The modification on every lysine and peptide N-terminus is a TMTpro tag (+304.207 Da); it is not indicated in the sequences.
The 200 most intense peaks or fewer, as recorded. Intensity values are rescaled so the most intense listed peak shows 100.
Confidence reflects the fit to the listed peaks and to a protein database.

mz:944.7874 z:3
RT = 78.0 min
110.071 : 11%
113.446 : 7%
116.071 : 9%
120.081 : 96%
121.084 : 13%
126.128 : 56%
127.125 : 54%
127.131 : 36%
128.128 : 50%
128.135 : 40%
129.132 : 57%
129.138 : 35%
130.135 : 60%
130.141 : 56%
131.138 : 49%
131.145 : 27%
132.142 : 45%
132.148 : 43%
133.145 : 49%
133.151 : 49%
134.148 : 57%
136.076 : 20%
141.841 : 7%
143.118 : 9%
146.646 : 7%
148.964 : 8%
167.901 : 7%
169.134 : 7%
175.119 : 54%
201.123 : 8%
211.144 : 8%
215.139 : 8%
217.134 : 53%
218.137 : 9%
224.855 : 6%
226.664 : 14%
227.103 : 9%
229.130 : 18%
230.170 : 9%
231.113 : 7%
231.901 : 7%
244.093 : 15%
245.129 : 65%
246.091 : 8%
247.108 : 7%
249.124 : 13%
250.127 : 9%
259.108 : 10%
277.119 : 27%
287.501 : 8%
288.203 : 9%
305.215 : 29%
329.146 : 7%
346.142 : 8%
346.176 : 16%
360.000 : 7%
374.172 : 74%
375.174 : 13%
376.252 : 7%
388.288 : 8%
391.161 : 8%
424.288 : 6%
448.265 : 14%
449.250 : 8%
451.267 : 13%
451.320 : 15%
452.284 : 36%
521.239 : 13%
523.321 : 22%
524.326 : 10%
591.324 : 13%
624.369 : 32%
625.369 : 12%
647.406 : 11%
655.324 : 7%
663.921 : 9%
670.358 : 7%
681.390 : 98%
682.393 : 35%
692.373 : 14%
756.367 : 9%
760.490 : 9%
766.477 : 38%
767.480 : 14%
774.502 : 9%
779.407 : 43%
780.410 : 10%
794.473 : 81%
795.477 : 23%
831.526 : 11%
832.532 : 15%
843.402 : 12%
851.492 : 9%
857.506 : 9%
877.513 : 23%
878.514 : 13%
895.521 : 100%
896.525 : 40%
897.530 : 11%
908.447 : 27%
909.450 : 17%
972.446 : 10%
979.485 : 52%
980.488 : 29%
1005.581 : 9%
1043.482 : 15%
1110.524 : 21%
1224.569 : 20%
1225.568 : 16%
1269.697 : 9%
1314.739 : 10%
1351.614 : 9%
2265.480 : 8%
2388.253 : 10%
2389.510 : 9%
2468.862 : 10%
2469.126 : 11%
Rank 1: FATGITPFEFENMAESTGM(ox)YLR
Posterior probability: 0.99
Modified residues: oxidation on M19; Calculated monoisotopic mass: 2831.3471 Da; Intensity explained: 76%; Backbone bonds with an ion: 14 of 21; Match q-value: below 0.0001; Species: Homo sapiens
Marked peaks: 120.08 -> imm(F) | 121.08 -> imm(F)+i | 126.13 -> tag reporter | 127.13 -> tag reporter | 127.13 -> tag reporter | 128.13 -> tag reporter | 128.14 -> tag reporter | 129.13 -> tag reporter | 129.14 -> tag reporter | 130.14 -> tag reporter | 130.14 -> tag reporter | 131.14 -> tag reporter | 131.15 -> tag reporter | 132.14 -> tag reporter | 132.15 -> tag reporter | 133.15 -> tag reporter | 133.15 -> tag reporter | 134.15 -> tag reporter | 136.08 -> imm(Y) | 175.12 -> y1 | 288.20 -> y2 | 305.22 -> intact tag | 346.18 -> int(TPF) | 374.17 -> int(PFE) | 375.17 -> int(PFE)+i | 391.16 -> int(FEN) | 424.29 -> a1 | 451.27 -> y3 | 452.28 -> b1 | 521.24 -> int(PFEF) | 523.32 -> b2 | 524.33 -> b2+i | 591.32 -> y5-CH4SO | 624.37 -> b3 | 625.37 -> b3+i | 655.32 -> y5 | 681.39 -> b4 | 682.39 -> b4+i | 692.37 -> y6-CH4SO | 756.37 -> y6 | 766.48 -> a5 | 767.48 -> a5+i | 779.41 -> y7-CH4SO | 780.41 -> y7-CH4SO+i | 794.47 -> b5 | 795.48 -> b5+i | 843.40 -> y7 | 877.51 -> b6-H2O | 878.51 -> b6-H2O+i | 895.52 -> b6 | 896.53 -> b6+i | 897.53 -> b6+2i | 908.45 -> y8-CH4SO | 909.45 -> y8-CH4SO+i | 972.45 -> y8 | 979.49 -> y9-CH4SO | 980.49 -> y9-CH4SO+i | 1043.48 -> y9 | 1110.52 -> y10-CH4SO | 1224.57 -> y11-CH4SO | 1225.57 -> y11-CH4SO+i

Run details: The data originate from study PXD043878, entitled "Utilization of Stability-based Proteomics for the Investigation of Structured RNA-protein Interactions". Sample source (organism): Homo sapiens. Experimental condition: strain: LNCaP; material: nuclear lysate. The enzyme used for digestion was trypsin. MS instrument: Orbitrap Exploris 480 | fragmentation: HCD.